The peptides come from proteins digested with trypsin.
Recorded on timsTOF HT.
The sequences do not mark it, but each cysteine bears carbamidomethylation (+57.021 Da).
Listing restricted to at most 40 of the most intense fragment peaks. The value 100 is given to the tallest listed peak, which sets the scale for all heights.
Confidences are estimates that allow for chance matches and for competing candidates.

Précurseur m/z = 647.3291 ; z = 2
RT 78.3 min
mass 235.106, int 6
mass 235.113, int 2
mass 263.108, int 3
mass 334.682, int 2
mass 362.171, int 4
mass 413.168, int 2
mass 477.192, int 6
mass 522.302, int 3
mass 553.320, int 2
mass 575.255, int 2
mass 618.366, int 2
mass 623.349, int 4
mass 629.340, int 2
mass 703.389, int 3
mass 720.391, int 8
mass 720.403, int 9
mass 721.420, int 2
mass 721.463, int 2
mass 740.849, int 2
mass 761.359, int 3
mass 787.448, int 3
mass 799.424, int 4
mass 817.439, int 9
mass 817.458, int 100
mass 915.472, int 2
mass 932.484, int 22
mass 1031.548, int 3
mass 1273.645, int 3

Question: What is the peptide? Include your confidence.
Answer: DFVDPPTSLFR
Match confidence: 99%

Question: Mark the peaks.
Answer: {"235.106": "a_2", "362.171": "b_3", "477.192": "b_4", "522.302": "y_4", "623.349": "y_5", "720.403": "y_6", "817.458": "y_7", "932.484": "y_8", "1031.548": "y_9"}

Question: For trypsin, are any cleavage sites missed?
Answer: Missed sites: 0.